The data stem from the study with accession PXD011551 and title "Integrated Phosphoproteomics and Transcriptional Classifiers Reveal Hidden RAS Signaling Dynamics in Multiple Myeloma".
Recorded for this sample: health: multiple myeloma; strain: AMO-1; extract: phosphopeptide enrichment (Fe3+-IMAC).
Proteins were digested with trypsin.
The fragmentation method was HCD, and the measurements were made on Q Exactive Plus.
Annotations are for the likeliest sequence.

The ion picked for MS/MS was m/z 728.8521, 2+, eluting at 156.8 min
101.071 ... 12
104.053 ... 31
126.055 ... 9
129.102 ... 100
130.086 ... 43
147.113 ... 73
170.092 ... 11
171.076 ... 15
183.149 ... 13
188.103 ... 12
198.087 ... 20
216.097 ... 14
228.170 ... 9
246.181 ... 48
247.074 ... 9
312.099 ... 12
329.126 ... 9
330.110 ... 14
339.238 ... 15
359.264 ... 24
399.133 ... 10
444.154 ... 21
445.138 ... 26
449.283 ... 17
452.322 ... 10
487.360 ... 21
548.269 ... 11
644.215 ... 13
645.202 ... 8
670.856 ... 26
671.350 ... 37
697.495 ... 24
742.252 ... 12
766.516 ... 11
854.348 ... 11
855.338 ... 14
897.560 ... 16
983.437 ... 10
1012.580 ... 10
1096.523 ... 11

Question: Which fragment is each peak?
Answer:
- y1, 147.113
- y2, 246.181
- y3, 359.264
- y4, 487.360
- y6, 697.495
- b2, 216.097
- y1-H2O, 129.102
- y1-NH3, 130.086
- y2-H2O, 228.170
- y7-H3PO4, 766.516
- y8-H3PO4, 897.560
- y8-H3PO4^2+, 449.283
- y9-H3PO4, 1012.580
- b2-H2O, 198.087
- b3-H2O, 329.126
- b3-NH3, 330.110
- b4-H2O, 444.154
- b4-NH3, 445.138
- a1, 101.071
- a2, 188.103
- internal MD, 247.074
- internal PIK, 339.238
- internal PIKI, 452.322
- immonium M, 104.053

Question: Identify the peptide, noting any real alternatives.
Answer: QSMDMS[Phospho]PIKIVK (99%)

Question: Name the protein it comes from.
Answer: ATP-dependent RNA helicase DHX8 (DHX8, Q14562), residues 455 to 466.

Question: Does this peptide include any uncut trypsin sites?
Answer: 1, located after K9.

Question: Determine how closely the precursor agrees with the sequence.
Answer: Calculation gives m/z 728.8506, hence an error of +2.0 ppm.